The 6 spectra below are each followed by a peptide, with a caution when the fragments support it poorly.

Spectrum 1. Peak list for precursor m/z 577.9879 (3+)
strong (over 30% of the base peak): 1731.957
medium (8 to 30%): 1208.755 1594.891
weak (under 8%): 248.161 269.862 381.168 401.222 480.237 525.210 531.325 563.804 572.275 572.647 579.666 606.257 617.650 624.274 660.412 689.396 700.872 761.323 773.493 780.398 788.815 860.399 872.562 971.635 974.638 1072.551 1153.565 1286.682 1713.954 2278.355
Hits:
1. HSGQDVHVVLK[+86.0368]LWK, highly likely
Protein: NSFL1 cofactor p47 (Nsfl1c, Q9CZ44) | Measured neutral mass: 1730.942 Da
Ion assignments: 660.41 is y(4) | 773.49 is y(5) | 872.56 is y(6) | 971.64 is y(7) | 1594.89 is y(13) | 525.21 is b(5) | 624.27 is b(6) | 761.32 is b(7) | 381.17 is b(7)^2 | 860.40 is b(8) | 480.24 is b(9)^2 | 1072.55 is b(10) | 1286.68 is b(11) | 606.26 is b(6)-H2O | 1731.96 is parent

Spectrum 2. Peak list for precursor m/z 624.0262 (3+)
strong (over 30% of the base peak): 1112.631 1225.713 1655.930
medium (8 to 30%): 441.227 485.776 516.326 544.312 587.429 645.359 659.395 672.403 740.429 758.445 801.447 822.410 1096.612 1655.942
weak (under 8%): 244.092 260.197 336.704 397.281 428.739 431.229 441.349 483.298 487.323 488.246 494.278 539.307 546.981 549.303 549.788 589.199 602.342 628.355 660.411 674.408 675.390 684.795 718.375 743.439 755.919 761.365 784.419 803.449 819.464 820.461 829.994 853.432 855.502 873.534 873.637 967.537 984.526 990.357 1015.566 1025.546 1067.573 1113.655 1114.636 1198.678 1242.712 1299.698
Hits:
1. LTPIGYIPK[+86.0368]ENALNLK, highly likely
Protein: Phosphoenolpyruvate carboxykinase, cytosolic [GTP] (Pck1, Q9Z2V4) | Measured neutral mass: 1869.057 Da
Ion assignments: 260.20 is y(2) | 487.32 is y(4) | 672.40 is y(6) | 336.70 is y(6)^2 | 801.45 is y(7) | 1015.57 is y(8) | 1112.63 is y(9) | 1225.71 is y(10) | 1655.94 is y(14) | 645.36 is b(6) | 758.45 is b(7) | 855.50 is b(8) | 1198.68 is b(10) | 784.42 is y(7)-NH3 | 819.46 is y(14)-H2O^2 | 740.43 is b(7)-H2O | 244.09 is internal EN | 431.23 is internal PIGY | 544.31 is internal PIGYI

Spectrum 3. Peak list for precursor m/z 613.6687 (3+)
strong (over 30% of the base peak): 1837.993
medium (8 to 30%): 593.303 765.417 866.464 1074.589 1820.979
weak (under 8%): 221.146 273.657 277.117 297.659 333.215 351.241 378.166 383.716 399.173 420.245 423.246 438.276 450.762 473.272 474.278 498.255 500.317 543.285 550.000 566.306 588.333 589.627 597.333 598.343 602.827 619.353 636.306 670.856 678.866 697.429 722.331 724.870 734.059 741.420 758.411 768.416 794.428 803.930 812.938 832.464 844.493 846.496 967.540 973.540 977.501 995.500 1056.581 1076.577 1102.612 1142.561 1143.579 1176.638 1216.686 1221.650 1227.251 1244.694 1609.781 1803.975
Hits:
1. K[+86.0368]SPGLKFETFPTSVSK, about even
2. KSPGLK[+86.0368]FETFPTSVSK, less likely
The site of the modification is ambiguous.
Measured neutral mass: 1837.984 Da
Ion assignments (best match): 333.22 is y(3) | 420.25 is y(4) | 765.42 is y(7) | 866.46 is y(8) | 995.50 is y(9) | 498.26 is y(9)^2 | 1142.56 is y(10) | 812.94 is y(15)^2 | 697.43 is b(6) | 844.49 is b(7) | 973.54 is b(8) | 1074.59 is b(9) | 1221.65 is b(10) | 977.50 is y(9)-H2O | 803.93 is y(15)-H2O^2 | 1056.58 is b(9)-H2O | 602.83 is b(10)-NH3^2 | 794.43 is b(14)-H2O^2 | 378.17 is internal FET

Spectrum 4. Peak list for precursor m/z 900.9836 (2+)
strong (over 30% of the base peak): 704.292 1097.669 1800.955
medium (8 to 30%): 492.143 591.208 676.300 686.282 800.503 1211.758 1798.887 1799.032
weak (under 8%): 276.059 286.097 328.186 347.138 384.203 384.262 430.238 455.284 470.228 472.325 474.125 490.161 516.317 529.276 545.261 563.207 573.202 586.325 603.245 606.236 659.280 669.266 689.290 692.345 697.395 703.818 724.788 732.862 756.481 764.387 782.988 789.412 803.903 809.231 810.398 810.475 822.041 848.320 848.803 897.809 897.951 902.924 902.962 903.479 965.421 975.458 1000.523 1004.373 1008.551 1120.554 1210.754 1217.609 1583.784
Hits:
1. TDC[+57.0215]DVLPTVK[+86.0368]NAIIR, about even
Measured neutral mass: 1799.953 Da
Ion assignments: 472.33 is y(4) | 800.50 is y(6) | 1097.67 is y(9) | 1210.75 is y(10) | 492.14 is b(4) | 591.21 is b(5) | 704.29 is b(6) | 384.26 is y(3)-NH3 | 474.13 is b(4)-H2O | 573.20 is b(5)-H2O | 686.28 is b(6)-H2O | 676.30 is a(6) | 1800.96 is parent | 328.19 is internal DVL | 490.16 is internal DC[+57.0215]DV

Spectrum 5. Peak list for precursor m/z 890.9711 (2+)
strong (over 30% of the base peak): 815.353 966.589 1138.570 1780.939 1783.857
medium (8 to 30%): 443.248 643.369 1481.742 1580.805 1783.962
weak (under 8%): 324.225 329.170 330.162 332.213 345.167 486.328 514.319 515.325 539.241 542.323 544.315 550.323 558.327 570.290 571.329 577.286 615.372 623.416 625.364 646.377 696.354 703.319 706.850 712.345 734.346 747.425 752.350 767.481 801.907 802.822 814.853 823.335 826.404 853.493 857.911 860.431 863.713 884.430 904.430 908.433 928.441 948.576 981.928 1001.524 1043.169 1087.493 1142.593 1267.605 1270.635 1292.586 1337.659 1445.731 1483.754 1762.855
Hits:
1. TVVK[+86.0368]EPLLPPDDDTR, about even
Measured neutral mass: 1779.928 Da
Ion assignments: 815.35 is y(7) | 928.44 is y(8) | 1138.57 is y(10) | 1267.61 is y(11) | 1481.74 is y(12) | 1580.81 is y(13) | 514.32 is b(4) | 643.37 is b(5) | 853.49 is b(7) | 966.59 is b(8) | 625.36 is b(5)-H2O | 948.58 is b(8)-H2O | 486.33 is a(4) | 615.37 is a(5) | 324.23 is internal PLL | 443.25 is internal VK[+86.0368]E

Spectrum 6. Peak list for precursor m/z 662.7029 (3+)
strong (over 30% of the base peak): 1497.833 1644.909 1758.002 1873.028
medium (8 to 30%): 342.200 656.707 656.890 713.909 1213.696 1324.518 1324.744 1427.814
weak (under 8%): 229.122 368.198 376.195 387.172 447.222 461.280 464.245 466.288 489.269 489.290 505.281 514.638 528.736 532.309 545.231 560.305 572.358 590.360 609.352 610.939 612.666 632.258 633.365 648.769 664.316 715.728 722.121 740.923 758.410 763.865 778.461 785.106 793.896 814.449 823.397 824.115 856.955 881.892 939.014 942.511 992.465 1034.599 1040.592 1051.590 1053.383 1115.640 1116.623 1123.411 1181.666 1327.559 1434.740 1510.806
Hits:
1. LDLFANVVHVK[+86.0368]SLPGYK, more likely than not
Measured neutral mass: 1985.087 Da
Ion assignments: 464.25 is y(4) | 489.29 is y(8)^2 | 1213.70 is y(10) | 656.89 is y(11)^2 | 713.91 is y(12)^2 | 1497.83 is y(13) | 1644.91 is y(14) | 1758.00 is y(15) | 1873.03 is y(16) | 229.12 is b(2) | 342.20 is b(3) | 489.27 is b(4) | 560.31 is b(5) | 505.28 is b(9)^2 | 447.22 is y(4)-NH3 | 740.92 is y(13)-NH3^2 | 814.45 is y(14)-NH3^2 | 461.28 is a(4) | 656.71 is parent-H2O^3

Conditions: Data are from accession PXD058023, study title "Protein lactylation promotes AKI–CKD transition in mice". The material is from Mus musculus. The protein sample was treated with trypsin for digestion. Spectra were acquired on timsTOF Pro. Multiply charged fragments may be listed at their singly charged m/z, since the data were charge-deconvoluted.